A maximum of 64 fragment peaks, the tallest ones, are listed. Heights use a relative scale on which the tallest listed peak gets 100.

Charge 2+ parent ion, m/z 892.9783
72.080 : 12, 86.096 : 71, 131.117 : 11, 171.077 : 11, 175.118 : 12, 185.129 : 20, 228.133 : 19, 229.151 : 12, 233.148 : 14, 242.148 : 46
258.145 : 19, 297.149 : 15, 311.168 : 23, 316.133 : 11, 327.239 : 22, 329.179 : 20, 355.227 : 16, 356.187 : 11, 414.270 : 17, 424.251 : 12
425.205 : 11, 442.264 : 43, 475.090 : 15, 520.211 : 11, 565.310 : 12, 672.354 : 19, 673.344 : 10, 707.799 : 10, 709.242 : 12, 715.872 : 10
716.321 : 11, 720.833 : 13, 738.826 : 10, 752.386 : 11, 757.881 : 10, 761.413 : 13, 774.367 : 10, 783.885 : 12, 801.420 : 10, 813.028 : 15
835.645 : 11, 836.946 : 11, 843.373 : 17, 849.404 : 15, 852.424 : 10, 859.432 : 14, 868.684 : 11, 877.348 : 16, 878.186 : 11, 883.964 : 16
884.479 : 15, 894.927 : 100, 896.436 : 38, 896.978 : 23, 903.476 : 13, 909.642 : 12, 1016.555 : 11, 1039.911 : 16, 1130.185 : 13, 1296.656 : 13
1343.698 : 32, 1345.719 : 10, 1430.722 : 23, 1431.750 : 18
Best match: LAGLSPTEIAALELDSGK (highly likely)
Share of listed intensity explained: 39%; Bonds covered: 7 of 17; Neutral mass: 1783.942 Da; Residues the ladder does not order: L1-A2, P6-E8, L12-K18
Fragment annotation: {"Imm-L/I": 86.096, "b3": 242.148, "b5": 442.264, "y13": 1343.698, "y14": 1430.722, "a4": 327.239, "internal-AGLS": 329.179, "b2": 185.129, "internal-GLS": 258.145, "y13++": 672.354, "a5": 414.270, "precursor-H2O++": 883.964, "b4": 355.227, "precursor-NH3++": 884.479, "y7": 761.413, "y9": 903.476, "b5-H2O": 424.251, "y10": 1016.555, "y14++": 715.872}

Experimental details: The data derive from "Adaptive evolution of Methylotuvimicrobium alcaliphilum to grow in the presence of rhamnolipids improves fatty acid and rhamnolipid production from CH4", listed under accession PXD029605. The sample is from Methylotuvimicrobium alcaliphilum 20Z. Sample details: material: cells; medium: Pi medium with methane. The proteins were cleaved with trypsin. The measurements were made on 6550 iFunnel Q-TOF LC/MS.